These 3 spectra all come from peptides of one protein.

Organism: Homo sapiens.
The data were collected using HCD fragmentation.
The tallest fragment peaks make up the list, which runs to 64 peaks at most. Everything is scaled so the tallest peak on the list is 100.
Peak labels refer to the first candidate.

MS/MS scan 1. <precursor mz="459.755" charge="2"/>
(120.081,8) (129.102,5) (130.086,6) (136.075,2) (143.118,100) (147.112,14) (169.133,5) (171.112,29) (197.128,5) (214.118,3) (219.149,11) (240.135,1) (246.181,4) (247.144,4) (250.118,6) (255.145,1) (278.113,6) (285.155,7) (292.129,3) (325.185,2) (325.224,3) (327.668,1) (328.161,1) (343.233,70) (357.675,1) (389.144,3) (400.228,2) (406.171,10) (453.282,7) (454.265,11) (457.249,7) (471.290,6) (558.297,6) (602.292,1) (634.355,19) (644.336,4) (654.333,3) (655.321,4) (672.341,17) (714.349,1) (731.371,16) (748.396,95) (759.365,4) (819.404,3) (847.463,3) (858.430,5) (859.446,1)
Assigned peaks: 147.112 = y1 +K | 246.181 = y2 +V | 343.233 = y3 +P | 471.290 = y4 +Q | 634.355 = y5 +Y | 748.396 = y6 +N | 847.463 = y7 +V | 171.112 = b2 +AV | 285.155 = b3 +N | 129.102 = y1-H2O | 130.086 = y1-NH3 | 325.224 = y3-H2O | 453.282 = y4-H2O | 454.265 = y4-NH3 | 731.371 = y6-NH3 | 655.321 = b6-H2O | 143.118 = a2 | 169.133 = internal PV-CO | 197.128 = internal PV | 214.118 = internal VN | 250.118 = internal NY-CO | 278.113 = internal NY | 292.129 = internal YQ | 325.185 = internal QPV | 406.171 = internal NYQ | 136.075 = imm. Y
Candidate peptides:
1. AVNYQPVK (confidence 0.99)

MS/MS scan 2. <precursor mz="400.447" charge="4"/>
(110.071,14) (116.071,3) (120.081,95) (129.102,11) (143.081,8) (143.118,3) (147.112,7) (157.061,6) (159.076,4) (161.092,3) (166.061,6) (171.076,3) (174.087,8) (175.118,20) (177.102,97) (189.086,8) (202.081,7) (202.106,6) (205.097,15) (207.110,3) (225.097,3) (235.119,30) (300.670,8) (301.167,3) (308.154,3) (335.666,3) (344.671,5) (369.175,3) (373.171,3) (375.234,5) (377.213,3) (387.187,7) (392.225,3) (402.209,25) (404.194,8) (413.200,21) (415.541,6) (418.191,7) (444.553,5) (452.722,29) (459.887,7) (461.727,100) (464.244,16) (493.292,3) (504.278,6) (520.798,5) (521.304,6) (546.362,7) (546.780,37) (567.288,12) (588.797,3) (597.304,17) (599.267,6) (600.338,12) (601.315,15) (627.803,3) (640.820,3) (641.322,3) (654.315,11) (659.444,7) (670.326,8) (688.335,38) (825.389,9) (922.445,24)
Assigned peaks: 175.118 = y1 +R | 377.213 = y3 +TT | 464.244 = y4 +S | 688.335 = y6 +SH | 344.671 = y6 2+ | 825.389 = y7 +H | 413.200 = y7 2+ | 922.445 = y8 +P | 461.727 = y8 2+ | 308.154 = y8 3+ | 546.780 = y10 2+ +GL | 597.304 = y11 2+ +T | 640.820 = y12 2+ +S | 205.097 = b2 +GF | 670.326 = y6-H2O | 335.666 = y6-H2O 2+ | 404.194 = y7-H2O 2+ | 452.722 = y8-H2O 2+ | 177.102 = a2 | 159.076 = internal TG | 161.092 = internal ST-CO | 171.076 = internal ST-H2O | 174.087 = internal NS-CO | 189.086 = internal ST | 202.081 = internal NS | 225.097 = internal HS | 235.119 = internal PH | 110.071 = imm. H | 120.081 = imm. F | 641.322 = y12 2+ iso1
Candidate peptides:
1. GFNSTGLPHSHSTTR (confidence 0.99)

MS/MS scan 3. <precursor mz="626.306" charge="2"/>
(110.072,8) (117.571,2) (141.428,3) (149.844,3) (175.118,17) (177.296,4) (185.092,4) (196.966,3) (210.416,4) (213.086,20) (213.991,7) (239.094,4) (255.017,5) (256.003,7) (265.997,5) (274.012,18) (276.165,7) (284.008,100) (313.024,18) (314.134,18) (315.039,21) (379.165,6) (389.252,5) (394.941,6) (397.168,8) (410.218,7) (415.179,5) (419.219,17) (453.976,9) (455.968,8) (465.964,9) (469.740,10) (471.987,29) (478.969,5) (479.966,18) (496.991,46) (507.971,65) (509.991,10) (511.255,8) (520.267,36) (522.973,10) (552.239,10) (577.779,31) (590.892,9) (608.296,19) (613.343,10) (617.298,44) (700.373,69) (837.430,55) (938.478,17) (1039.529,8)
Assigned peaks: 175.118 = y1 +R | 276.165 = y2 +T | 389.252 = y3 +I | 613.343 = y5 +SH | 700.373 = y6 +S | 837.430 = y7 +H | 419.219 = y7 2+ | 938.478 = y8 +T | 469.740 = y8 2+ | 1039.529 = y9 +T | 520.267 = y9 2+ | 577.779 = y10 2+ +D | 213.086 = b2 +PD | 314.134 = b3 +T | 415.179 = b4 +T | 552.239 = b5 +H | 410.218 = y7-H2O 2+ | 511.255 = y9-H2O 2+ | 397.168 = b4-H2O | 185.092 = a2 | 617.298 = precursor-H2O 2+ | 110.072 = imm. H
Candidate peptides:
1. PDTTHSSHITR (confidence 0.99)

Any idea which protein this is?
Neuroligin-3 (NLGN3, Q9NZ94).

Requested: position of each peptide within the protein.
AVNYQPVK (322-329), PDTTHSSHITR (650-660), GFNSTGLPHSHSTTR (833-847).

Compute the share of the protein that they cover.
4%, that is 34 of 848 residues.